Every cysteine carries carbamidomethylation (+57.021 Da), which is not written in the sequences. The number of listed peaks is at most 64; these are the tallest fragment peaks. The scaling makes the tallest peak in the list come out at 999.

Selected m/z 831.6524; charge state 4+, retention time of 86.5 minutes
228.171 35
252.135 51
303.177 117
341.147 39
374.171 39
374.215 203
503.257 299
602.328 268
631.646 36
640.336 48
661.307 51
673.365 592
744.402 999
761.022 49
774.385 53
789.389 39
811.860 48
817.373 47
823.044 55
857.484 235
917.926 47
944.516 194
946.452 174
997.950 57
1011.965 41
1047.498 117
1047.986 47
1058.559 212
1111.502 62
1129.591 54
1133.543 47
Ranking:
1) VPGADTVVFATHCHNDLGMATANSLAAVEAGAR	0.99
Mods: only the fixed ones
Chemical formula: C140H223N43O47S2
Calculated monoisotopic mass: 3322.5823 Da
Precursor mass error: -0.5 ppm
Cleavages seen: 16 of 32
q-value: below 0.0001
From protein: 2-isopropylmalate synthase (leuA, A1B9A2)
Residues: 192-224
Measured neutral mass: 3322.580 Da
Fragment assignments: y8+ at 744.402, y7+ at 673.365, y5+ at 503.257, y6+ at 602.328, y9+ at 857.484, b11+ at 1058.559, y4+ at 374.215, y10+ at 944.516, b18++ at 946.452, y3+ at 303.177, b20++ at 1047.498, b24+++ at 823.044, y12+ at 1129.591, y5++ at 252.135, b7+ at 640.336, b17++ at 917.926, b22++ at 1133.543, b19++ at 1011.965, int(PGAD) at 341.147

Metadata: In terms of species, the sample is from Paracoccus denitrificans PD1222. Sample details: strain: PD1222; material: cells; time: mid-exponential phase; extract: SDS lysate, tryptic peptides (SP3). Digestion of the proteins employed trypsin. Spectra from Q Exactive.